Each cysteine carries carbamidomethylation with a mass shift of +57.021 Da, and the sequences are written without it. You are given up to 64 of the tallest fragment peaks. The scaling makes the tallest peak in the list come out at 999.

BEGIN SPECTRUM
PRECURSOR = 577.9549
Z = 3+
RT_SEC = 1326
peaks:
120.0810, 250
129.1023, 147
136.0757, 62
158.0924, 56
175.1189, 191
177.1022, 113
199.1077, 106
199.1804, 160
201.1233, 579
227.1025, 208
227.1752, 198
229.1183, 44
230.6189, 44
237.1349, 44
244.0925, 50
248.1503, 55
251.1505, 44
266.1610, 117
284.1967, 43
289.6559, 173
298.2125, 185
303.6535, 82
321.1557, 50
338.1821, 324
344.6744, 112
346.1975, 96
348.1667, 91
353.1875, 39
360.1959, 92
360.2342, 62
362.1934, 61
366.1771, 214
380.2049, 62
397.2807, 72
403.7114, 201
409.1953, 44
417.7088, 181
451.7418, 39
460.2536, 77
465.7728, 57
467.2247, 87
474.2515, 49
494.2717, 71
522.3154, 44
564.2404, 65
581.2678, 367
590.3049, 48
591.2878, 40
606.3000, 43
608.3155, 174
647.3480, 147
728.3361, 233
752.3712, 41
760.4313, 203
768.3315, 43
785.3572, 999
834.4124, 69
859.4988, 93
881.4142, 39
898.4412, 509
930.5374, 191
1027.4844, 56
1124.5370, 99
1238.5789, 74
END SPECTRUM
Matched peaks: 175.1189 -> y1+ +R, 338.1821 -> y2+ +Y, 467.2247 -> y3+ +E, 581.2678 -> y4+ +N, 728.3361 -> y5+ +F, 785.3572 -> y6+ +G, 898.4412 -> y7+ +L, 1027.4844 -> y8+ +E, 1124.5370 -> y9+ +P, 1238.5789 -> y10+ +N, 752.3712 -> y12++ +HK, 229.1183 -> b2+ +DI, 366.1771 -> b3+ +H, 494.2717 -> b4+ +K, 608.3155 -> b5+ +N, 353.1875 -> b6++ +P, 834.4124 -> b7+ +E, 417.7088 -> b7++, 474.2515 -> b8++ +L, 158.0924 -> y1-NH3+, 321.1557 -> y2-NH3+, 564.2404 -> y4-NH3+, 768.3315 -> y6-NH3+, 881.4142 -> y7-NH3+, 348.1667 -> b3-H2O+, 590.3049 -> b5-H2O+, 591.2878 -> b5-NH3+, 344.6744 -> b6-NH3++, 409.1953 -> b7-NH3++, 201.1233 -> a2+, 199.1077 -> int(PE-CO), 227.1025 -> int(PE), 244.0925 -> int(NE), 251.1505 -> int(IH), 266.1610 -> int(HK), 380.2049 -> int(HKN), 120.0810 -> F immonium, 136.0757 -> Y immonium
Sequence: DIHKNPELGFNEYR
Match probability: 99%
Molecular formula: C77H114N22O24
Calculated monoisotopic mass: 1730.8376 Da
Cleavages seen: 12 of 13
From protein: Amidohydrolase (Cthe_2073, A3DH51)
Measured neutral mass: 1730.843 Da

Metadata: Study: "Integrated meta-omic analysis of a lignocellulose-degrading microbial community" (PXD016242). Sample details: organism: SEM1b microbial consortium (Ruminiclostridium thermocellum, Coprothermobacter proteolyticus, Methanothermobacter thermautotrophicus and others); material: cells from culture; medium: spruce cellulose medium; time: 23 h. Enzyme used for proteolysis: trypsin. Precursors were fragmented using HCD; instrument: Q Exactive.